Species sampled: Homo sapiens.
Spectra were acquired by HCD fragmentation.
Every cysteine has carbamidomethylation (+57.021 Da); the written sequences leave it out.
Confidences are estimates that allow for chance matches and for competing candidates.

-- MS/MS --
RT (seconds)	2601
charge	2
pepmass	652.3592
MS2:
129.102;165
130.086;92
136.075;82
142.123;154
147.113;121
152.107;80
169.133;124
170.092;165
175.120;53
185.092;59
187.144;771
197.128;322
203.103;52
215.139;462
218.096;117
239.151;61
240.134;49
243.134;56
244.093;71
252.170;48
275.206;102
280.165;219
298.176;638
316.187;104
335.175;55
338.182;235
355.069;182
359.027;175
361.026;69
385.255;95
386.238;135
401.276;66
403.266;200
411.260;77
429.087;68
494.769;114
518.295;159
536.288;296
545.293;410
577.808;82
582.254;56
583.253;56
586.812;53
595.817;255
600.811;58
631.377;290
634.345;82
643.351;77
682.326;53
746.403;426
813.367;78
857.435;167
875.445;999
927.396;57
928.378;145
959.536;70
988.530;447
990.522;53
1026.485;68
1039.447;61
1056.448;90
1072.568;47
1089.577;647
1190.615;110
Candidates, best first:
* LTTIEDLDQKK	almost certain, 99%
Precursor mass error: +0.6 ppm; Share of listed intensity explained: 72%; Bond coverage: 10 of 10; Species: Homo sapiens; Order taken from the database: none
Peak labels: 875.45 y(7) | 187.14 a(2) | 1089.58 y(9) | 298.18 b(3)-H2O | 215.14 b(2) | 988.53 y(8) | 746.40 y(6) | 545.29 y(9)++ | 197.13 b(2)-H2O | 536.29 y(9)-H2O++ | 631.38 y(5) | 595.82 y(10)++ | 403.27 y(3) | 857.44 y(7)-H2O | 129.10 y(1)-H2O | 518.30 y(4) | 386.24 y(3)-NH3 | 147.11 y(1) | 494.77 y(8)++ | 1190.62 y(10) | 316.19 b(3) | 275.21 y(2) | 385.26 y(3)-H2O | 130.09 y(1)-NH3 | 643.35 p-H2O++ | 411.26 b(4)-H2O | 244.09 int. DQ | 185.09 int. TT-H2O | 243.13 int. IE | 586.81 y(10)-H2O++ | 203.10 int. TT